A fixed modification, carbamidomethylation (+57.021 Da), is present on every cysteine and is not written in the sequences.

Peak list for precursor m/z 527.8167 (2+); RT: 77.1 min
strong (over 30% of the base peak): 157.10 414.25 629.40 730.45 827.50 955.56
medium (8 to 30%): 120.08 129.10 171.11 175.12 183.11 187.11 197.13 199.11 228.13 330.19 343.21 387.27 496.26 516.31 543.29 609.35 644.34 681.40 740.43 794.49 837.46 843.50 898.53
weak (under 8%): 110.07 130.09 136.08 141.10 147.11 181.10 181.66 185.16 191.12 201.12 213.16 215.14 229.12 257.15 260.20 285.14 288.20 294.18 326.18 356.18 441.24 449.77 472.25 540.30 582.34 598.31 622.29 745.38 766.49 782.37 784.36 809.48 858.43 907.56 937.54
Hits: {"VGAPTLEVLR": "99%"}
Elemental formula: C47H83N13O14 | Error: +0.6 ppm | Matched intensity: 67% | Backbone bonds with an ion: 9 of 9 | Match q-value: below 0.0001 | From protein: ATP synthase subunit b-delta (atpFH, P9WPV3) | Position in protein: 245-254 | Protein's organism: Mycobacterium tuberculosis | Stretches of unproven order: none
Labelled peaks: 827.50 -> y7, 414.25 -> y7²⁺, 730.45 -> y6, 629.40 -> y5, 955.56 -> y9, 157.10 -> b2, 516.31 -> y4, 175.12 -> y1, 129.10 -> a2, 199.11 -> int. PT, 898.53 -> y8, 171.11 -> int. PT-CO, 228.13 -> b3, 387.27 -> y3, 197.13 -> int. TL-H2O, 229.12 -> int. EV, 181.10 -> int. PT-H2O, 809.48 -> y7-H2O, 441.24 -> int. PTLE, 185.16 -> int. VL-CO, 449.77 -> y8²⁺, 288.20 -> y2, 937.54 -> y9-H2O, 201.12 -> int. EV-CO, 215.14 -> int. TL, 213.16 -> int. VL, 540.30 -> int. PTLEV
Further peaks fit a co-eluting peptide: RPQNLLDVTAEPAR (3+), giving 343.21 -> y3, 472.25 -> y4, 496.26 -> b4, 543.29 -> y5, 609.35 -> b5, 644.34 -> y6, 837.46 -> b7, 858.43 -> y8

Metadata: Derived from Mycobacterium tuberculosis H37Rv. The proteins had been digested by trypsin. Analysis was carried out on Orbitrap Eclipse.